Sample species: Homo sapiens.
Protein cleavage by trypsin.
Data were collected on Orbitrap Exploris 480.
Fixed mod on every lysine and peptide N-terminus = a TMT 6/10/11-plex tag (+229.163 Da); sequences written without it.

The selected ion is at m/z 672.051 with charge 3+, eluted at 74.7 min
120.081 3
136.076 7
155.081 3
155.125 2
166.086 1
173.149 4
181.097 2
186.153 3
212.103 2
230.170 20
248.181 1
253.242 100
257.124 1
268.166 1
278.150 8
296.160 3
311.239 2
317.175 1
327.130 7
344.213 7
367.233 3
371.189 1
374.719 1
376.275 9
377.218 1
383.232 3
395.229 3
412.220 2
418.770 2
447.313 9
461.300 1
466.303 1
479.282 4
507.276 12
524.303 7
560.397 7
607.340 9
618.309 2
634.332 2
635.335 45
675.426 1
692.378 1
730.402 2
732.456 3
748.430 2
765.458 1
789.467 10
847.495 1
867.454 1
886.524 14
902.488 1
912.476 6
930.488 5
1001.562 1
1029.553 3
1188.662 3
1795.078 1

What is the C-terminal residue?
That is lysine (K).

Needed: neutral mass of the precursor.
The neutral mass is 2013.131 Da, from (m/z − 1.00728) × 3.

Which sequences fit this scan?
NYQPPTVVPGGDLAK (confidence 99%)

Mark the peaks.
136.076 [immonium Y], 155.081 [PG internal], 212.103 [PGG internal], 230.170 [cleaved tag], 278.150 [PPT-H2O internal], 296.160 [PPT internal], 327.130 [PGGD internal], 344.213 [b1], 376.275 [y1], 395.229 [PPTV internal], 447.313 [y2], 479.282 [a2], 507.276 [b2], 560.397 [y3], 607.340 [a3], 618.309 [b3-NH3], 635.335 [b3], 675.426 [y4], 789.467 [y6], 886.524 [y7], 902.488 [a6], 912.476 [b6-H2O], 930.488 [b6], 1001.562 [a7], 1029.553 [b7]

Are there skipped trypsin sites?
The peptide contains none.

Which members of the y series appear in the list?
y1, y2, y3, y4, y6 and y7.

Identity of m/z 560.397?
The ion y3 accounts for m/z 560.397: the last 3 residues (LAK), charge 1+.

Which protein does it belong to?
Tubulin alpha-1A chain (TUBA1A, Q71U36), residues 356 to 370 (shared; other genes: 6).